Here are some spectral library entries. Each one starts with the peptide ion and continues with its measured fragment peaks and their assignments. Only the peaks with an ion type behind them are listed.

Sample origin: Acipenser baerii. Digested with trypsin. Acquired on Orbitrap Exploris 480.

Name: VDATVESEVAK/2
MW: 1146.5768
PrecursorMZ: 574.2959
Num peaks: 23
129.101 13 y1-H2O
147.113 14 y1
201.123 27 y2-NH3
215.102 100 b2
218.150 19 y2
229.117 7 VE internal
286.143 25 b3
288.118 8 DAT internal
317.218 16 y3
369.177 29 b4-H2O
387.188 14 b4
401.206 4 ATVE internal
417.196 4 TVES internal
458.244 7 y9-H2O(2+)
468.246 5 b5-H2O
533.295 37 y5
644.324 14 y6-H2O
662.336 91 y6
761.405 89 y7
862.454 64 y8
933.488 82 y9
1030.508 14 y10-H2O
1048.518 68 y10
Match confidence: very high, 99%

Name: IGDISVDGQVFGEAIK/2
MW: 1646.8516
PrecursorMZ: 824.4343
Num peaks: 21
143.118 3 a2
147.112 17 y1
171.112 8 b2
260.197 6 y2
286.139 90 b3
298.141 3 DIS-H2O internal
301.116 6 DGQ internal
316.150 3 DIS internal
331.235 8 y3
334.138 2 FGE internal
405.178 5 FGEA internal
468.243 7 b5-H2O
486.250 5 b5
517.298 25 y5
664.368 34 y6
763.435 18 y7
948.518 48 y9
1063.545 100 y10
1162.611 45 y11
1231.626 9 y12-H2O
1249.642 91 y12
Match confidence: very high, 99%

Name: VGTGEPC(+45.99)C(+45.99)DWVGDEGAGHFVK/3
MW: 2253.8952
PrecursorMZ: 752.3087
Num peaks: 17
110.071 10 imm(H)
157.097 11 b2
159.088 56 imm(W)
240.132 4 b3-H2O
258.145 5 b3
297.156 4 b4-H2O
413.715 4 y8-H2O(2+)
426.199 10 b5-H2O
444.203 4 b5
587.326 8 y5
715.385 21 y7
844.427 18 y8
906.351 24 y16(2+)
959.451 11 y9
1016.480 100 y10
1115.531 29 y11
1301.618 11 y12
Match confidence: very high, 99%

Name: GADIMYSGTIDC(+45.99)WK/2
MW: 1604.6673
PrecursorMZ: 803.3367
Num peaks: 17
101.070 28 a2
104.053 10 imm(M)
136.076 54 imm(Y)
147.111 29 y1
159.089 34 imm(W)
201.123 55 DI-CO internal
229.118 33 DI internal
244.096 100 b3
329.181 56 a4
333.192 18 y2
357.177 25 b4
482.192 24 y3
597.219 30 y4
868.368 39 y7
955.406 68 y8
1118.468 83 y9
1249.507 62 y10
Match confidence: high, 90%

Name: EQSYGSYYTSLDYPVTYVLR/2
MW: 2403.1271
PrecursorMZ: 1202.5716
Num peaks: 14
136.075 19 imm(Y)
175.118 18 y1
240.098 15 b2-H2O
258.110 15 b2
288.203 8 y2
345.139 10 b3
847.502 100 y7
1010.566 95 y8
1125.594 68 y9
1238.676 39 y10
1325.715 80 y11
1426.756 90 y12
1589.825 80 y13
1896.955 19 y16
Match confidence: very high, 99%